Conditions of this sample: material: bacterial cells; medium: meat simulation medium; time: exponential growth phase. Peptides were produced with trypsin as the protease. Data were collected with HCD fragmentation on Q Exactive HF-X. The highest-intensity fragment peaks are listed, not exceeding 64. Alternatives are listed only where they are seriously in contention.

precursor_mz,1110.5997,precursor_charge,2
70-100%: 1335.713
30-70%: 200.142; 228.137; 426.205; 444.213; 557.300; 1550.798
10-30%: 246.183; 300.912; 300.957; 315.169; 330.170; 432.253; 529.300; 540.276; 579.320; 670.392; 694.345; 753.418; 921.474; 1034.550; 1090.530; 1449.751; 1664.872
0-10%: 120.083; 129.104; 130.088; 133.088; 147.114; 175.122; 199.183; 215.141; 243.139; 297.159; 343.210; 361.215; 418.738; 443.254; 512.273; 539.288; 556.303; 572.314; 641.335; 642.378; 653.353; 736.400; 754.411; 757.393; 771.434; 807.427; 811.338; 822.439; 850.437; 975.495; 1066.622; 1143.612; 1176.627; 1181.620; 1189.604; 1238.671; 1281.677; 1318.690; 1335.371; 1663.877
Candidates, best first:
1. (cam)-GISELITNPGFINLDFADVK (0.65)
2. something else (0.35)
Measured neutral mass: 2219.185 Da
Fragment annotation: {"Imm-F": 120.08, "y1-H2O": 129.10, "y1-NH3": 130.09, "y1": 147.11, "a2": 200.14, "int(IT)": 215.14, "b2": 228.14, "y2": 246.18, "b3-H2O": 297.16, "b3": 315.17, "int(ISE)": 330.17, "y3": 361.22, "b4-H2O": 426.21, "y4": 432.25, "int(ISEL)": 443.25, "b4": 444.21, "a5": 529.30, "b5-H2O": 539.29, "b5": 557.30, "y5": 579.32, "b6": 670.39, "y6": 694.35, "b7-H2O": 753.42, "b7": 771.43, "y7": 807.43, "y8": 921.47, "y9": 1034.55, "y10": 1181.62, "y11": 1238.67, "b12-H2O": 1281.68, "y12-NH3": 1318.69, "y12": 1335.71, "y13": 1449.75, "y14": 1550.80, "y15": 1663.88, "y15 13C": 1664.87}